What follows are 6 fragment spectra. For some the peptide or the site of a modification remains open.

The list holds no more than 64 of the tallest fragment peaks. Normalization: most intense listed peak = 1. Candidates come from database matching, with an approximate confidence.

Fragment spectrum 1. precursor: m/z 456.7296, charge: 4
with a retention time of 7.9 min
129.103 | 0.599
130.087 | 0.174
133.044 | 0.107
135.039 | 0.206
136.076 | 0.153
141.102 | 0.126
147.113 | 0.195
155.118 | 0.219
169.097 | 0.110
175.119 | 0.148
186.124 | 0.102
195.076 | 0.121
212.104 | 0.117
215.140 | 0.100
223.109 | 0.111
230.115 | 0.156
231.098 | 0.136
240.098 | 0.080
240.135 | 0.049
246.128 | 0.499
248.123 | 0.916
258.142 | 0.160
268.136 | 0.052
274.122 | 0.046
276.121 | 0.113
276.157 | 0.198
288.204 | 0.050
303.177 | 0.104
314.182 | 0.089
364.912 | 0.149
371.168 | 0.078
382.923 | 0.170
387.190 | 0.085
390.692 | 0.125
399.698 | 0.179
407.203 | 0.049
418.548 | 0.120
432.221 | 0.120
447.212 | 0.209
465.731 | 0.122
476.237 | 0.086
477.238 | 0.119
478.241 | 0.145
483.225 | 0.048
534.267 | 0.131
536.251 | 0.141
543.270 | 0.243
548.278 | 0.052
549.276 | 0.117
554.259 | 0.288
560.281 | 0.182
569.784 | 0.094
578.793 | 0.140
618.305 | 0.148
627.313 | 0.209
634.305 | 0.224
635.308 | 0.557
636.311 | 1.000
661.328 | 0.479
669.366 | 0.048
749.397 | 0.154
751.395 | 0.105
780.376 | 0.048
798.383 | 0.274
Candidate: QEGGKAPASSLHTQEAGR (99%)
Monoisotopic mass: 1822.8922 Da
Error: -1.6 ppm
Backbone bonds with an ion: 9 of 17
Peak assignments: {"y1": 175.119, "a2": 230.115, "b2-H2O": 240.098, "int(APA)": 240.135, "y3": 303.177, "int(GGKA)": 314.182, "y7-H2O++": 390.692, "y7++": 399.698, "y12+++": 418.548, "y4": 432.221, "b5-NH3": 483.225, "y10-H2O++": 534.267, "y10++": 543.270, "b6-NH3": 554.259, "y5": 560.281, "y11-H2O++": 569.784, "y11++": 578.793, "y12-H2O++": 618.305, "y12++": 627.313, "y6": 661.328, "y7-H2O": 780.376, "y7": 798.383}

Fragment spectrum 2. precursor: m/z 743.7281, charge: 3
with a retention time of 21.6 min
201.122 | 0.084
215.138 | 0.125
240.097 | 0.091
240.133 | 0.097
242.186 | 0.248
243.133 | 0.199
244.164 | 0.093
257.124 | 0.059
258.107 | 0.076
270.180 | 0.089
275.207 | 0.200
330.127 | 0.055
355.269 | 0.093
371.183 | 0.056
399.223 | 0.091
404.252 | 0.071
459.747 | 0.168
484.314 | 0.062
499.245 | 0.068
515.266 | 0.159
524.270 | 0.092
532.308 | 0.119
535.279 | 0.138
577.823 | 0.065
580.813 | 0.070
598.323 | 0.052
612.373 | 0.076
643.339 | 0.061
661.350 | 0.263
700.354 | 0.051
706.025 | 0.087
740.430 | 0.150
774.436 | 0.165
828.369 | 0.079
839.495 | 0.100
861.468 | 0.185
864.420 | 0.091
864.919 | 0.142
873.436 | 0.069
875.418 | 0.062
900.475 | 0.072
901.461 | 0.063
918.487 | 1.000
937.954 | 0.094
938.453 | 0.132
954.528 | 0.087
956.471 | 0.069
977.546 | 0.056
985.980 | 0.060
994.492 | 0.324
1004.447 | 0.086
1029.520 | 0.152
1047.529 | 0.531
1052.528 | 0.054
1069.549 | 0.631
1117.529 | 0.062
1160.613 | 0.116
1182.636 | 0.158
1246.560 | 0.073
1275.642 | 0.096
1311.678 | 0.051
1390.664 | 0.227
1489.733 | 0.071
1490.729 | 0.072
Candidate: IKLEQQVDDLEGSLEQEKK (99%)
Monoisotopic mass: 2228.1536 Da
Error: +4.0 ppm
Backbone bonds with an ion: 17 of 18
Peak assignments: {"int(SL)": 201.122, "int(LE-CO)": 215.138, "int(EQ-H2O)": 240.097, "b2": 242.186, "int(LE)": 243.133, "int(QQ)": 257.124, "int(EQ)": 258.107, "y2": 275.207, "int(VDD)": 330.127, "b3": 355.269, "y3": 404.252, "y8++": 459.747, "b4": 484.314, "y9-H2O++": 515.266, "y9++": 524.270, "y4": 532.308, "b9++": 535.279, "y10++": 580.813, "b5": 612.373, "y5-H2O": 643.339, "y5": 661.350, "y18+++": 706.025, "b6": 740.430, "y6": 774.436, "b7": 839.495, "y7": 861.468, "y15-H2O++": 864.420, "y15-NH3++": 864.919, "y15++": 873.436, "y8-H2O": 900.475, "y8-NH3": 901.461, "y8": 918.487, "y16++": 937.954, "y16++ isotope": 938.453, "b8": 954.528, "y17-NH3++": 985.980, "y17++": 994.492, "y9-H2O": 1029.520, "y9": 1047.529, "b9-NH3": 1052.528, "b9": 1069.549, "y10": 1160.613, "b10": 1182.636, "y11": 1275.642, "b11": 1311.678, "y12": 1390.664, "y13": 1489.733, "y13 isotope": 1490.729}

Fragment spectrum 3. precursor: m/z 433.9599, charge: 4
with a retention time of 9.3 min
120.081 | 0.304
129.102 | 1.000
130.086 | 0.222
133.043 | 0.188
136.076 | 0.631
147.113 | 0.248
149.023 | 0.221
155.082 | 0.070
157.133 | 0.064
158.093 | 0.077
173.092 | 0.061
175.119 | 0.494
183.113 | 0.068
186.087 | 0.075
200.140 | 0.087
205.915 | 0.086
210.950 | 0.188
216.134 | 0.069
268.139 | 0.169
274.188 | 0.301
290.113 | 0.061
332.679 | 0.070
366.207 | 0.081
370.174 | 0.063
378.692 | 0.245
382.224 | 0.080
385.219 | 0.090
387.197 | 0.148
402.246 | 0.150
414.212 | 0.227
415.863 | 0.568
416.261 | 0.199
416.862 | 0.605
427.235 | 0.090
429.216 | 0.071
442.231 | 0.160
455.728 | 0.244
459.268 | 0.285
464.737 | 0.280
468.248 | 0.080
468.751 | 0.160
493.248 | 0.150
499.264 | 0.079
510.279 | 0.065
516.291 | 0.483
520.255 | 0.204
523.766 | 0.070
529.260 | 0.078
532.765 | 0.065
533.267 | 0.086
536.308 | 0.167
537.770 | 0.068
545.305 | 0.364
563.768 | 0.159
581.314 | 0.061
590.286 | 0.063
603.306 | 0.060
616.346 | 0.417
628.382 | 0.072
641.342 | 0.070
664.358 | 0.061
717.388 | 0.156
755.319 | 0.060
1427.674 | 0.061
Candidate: KGFQASHATEC[Carbamidomethyl]GGQVR (99%)
Monoisotopic mass: 1731.8111 Da
Error: -0.3 ppm
Backbone bonds with an ion: 9 of 15
Peak assignments: {"imm F": 120.081, "imm C(cam)": 133.043, "y1-NH3": 158.093, "y1": 175.119, "y2": 274.188, "b7++": 378.692, "y3-NH3": 385.219, "y3": 402.246, "b8++": 414.212, "b9-H2O++": 455.728, "y4": 459.268, "b9++": 464.737, "y5-NH3": 499.264, "y5": 516.291, "b10-H2O++": 520.255, "b10++": 529.260}

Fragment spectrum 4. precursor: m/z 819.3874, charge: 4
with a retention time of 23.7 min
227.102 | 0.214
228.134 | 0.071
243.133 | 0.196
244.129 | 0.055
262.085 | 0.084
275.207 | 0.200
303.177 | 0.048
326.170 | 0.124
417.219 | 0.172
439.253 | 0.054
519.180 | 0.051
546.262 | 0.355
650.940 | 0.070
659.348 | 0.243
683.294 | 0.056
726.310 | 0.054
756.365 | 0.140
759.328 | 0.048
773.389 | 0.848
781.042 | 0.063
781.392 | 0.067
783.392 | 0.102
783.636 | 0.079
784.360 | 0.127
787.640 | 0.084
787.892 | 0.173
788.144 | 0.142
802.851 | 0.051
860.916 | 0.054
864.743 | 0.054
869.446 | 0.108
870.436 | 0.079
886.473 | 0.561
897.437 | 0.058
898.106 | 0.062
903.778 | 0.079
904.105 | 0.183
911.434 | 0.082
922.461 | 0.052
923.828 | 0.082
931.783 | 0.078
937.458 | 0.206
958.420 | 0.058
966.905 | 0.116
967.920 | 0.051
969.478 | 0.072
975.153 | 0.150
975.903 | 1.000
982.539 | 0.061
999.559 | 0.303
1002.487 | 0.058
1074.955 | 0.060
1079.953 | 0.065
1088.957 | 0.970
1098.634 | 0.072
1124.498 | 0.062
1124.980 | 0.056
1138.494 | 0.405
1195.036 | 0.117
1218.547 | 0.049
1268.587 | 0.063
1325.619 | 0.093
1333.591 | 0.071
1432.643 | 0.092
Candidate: TC[Carbamidomethyl]AGESKDYALHVGDGSSDPEVLLNIENQR (99%)
Monoisotopic mass: 3273.5208 Da
Error: -0.1 ppm
Backbone bonds with an ion: 15 of 29
Peak assignments: {"int(PE)": 227.102, "int(LN)": 228.134, "int(IE)": 243.133, "int(KD)": 244.129, "b2": 262.085, "y2": 303.177, "int(PEV)": 326.170, "y3": 417.219, "int(PEVL)": 439.253, "b5": 519.180, "y4": 546.262, "b19+++": 650.940, "y5": 659.348, "b20+++": 683.294, "b21+++": 726.310, "y6-NH3": 756.365, "b22+++": 759.328, "y6": 773.389, "b15++": 802.851, "y7-NH3": 869.446, "y7": 886.473, "b19-H2O++": 966.905, "b19++": 975.903, "y8-NH3": 982.539, "y8": 999.559, "b21-H2O++": 1079.953, "b21++": 1088.957, "y9": 1098.634, "b22++": 1138.494, "b23++": 1195.036, "b12": 1333.591, "b13": 1432.643}

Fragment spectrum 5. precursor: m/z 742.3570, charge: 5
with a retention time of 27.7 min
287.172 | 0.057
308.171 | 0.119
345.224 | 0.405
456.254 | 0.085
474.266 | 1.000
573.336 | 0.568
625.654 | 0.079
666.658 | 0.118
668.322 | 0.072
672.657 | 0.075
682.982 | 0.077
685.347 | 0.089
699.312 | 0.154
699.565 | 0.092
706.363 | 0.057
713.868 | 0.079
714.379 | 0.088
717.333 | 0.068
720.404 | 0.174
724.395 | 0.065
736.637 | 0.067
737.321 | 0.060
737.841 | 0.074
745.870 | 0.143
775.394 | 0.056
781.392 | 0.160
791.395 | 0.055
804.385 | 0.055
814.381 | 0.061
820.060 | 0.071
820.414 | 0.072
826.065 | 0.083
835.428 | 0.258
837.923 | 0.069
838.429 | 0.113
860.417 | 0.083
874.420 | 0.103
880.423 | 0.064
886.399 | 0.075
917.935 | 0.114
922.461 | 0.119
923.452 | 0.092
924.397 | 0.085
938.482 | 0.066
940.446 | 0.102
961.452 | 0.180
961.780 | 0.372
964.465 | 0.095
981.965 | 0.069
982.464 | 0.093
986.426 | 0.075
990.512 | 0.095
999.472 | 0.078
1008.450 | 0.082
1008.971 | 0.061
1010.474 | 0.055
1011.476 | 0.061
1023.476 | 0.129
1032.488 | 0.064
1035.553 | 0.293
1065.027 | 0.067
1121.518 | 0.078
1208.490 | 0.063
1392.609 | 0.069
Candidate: KIEFEQFLPMM[Oxidation]QAISNNKDQATYEDFVEGLR (45%) / KIEFEQFLPM[Oxidation]MQAISNNKDQATYEDFVEGLR (45%)
The fragments leave the site open.
Peak assignments under the best match: {"y5++": 287.172, "y3": 345.224, "y4-H2O": 456.254, "y4": 474.266, "y5": 573.336, "y6": 720.404, "b6": 775.394, "y7": 835.428, "b7": 922.461, "y8": 964.465, "b17-H2O++": 1010.474, "b8": 1035.553}

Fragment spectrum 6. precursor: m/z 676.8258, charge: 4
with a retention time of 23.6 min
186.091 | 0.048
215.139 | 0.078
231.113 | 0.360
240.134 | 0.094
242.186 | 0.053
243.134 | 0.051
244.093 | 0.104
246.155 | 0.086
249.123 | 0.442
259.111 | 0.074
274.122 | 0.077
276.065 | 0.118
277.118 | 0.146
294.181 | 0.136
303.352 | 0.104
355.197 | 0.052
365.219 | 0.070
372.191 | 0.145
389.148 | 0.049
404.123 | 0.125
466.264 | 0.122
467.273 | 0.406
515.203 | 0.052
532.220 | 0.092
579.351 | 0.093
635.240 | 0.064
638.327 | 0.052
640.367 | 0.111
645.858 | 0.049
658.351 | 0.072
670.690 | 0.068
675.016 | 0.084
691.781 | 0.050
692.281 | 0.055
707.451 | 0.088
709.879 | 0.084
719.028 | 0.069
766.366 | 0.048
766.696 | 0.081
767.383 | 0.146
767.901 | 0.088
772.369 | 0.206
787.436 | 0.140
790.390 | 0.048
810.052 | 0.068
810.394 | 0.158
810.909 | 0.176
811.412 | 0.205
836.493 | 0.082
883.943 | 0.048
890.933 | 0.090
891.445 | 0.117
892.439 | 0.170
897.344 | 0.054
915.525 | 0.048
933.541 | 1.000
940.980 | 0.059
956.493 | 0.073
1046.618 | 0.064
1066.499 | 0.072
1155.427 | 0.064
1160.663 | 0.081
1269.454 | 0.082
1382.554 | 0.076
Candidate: EFLC[Carbamidomethyl]DQKYSDEENLPEKLTAFK (99%)
Monoisotopic mass: 2703.2738 Da
Error: +0.1 ppm
Backbone bonds with an ion: 17 of 21
Peak assignments: {"int(LT)": 215.139, "int(KL)": 242.186, "int(DQ)": 244.093, "a2": 249.123, "b2-H2O": 259.111, "int(LC[Carbamidomethyl])": 274.122, "int(C[Carbamidomethyl]D)": 276.065, "b2": 277.118, "y2": 294.181, "int(PEK)": 355.197, "y3": 365.219, "b3-H2O": 372.191, "int(LC[Carbamidomethyl]D)": 389.148, "int(C[Carbamidomethyl]DQ)": 404.123, "y4": 466.264, "y8++": 467.273, "b4-H2O": 532.220, "y5": 579.351, "int(PEKLTA)": 640.367, "y6": 707.451, "y12++": 709.879, "y18+++": 719.028, "y13++": 767.383, "y19+++": 772.369, "y20+++": 810.052, "y14++": 810.909, "y14++ isotope": 811.412, "y7": 836.493, "y15++": 892.439, "y8-H2O": 915.525, "y8": 933.541, "y16++": 956.493, "y9": 1046.618, "y10": 1160.663}

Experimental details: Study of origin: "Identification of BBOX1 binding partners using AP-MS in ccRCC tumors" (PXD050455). The specimen is from Homo sapiens. The sample: material: cell-derived xenograft tumor; extract: HA-agarose immunoprecipitate, tryptic digest. Proteins were subjected to digestion with trypsin. Data were collected with HCD fragmentation on Q Exactive HF.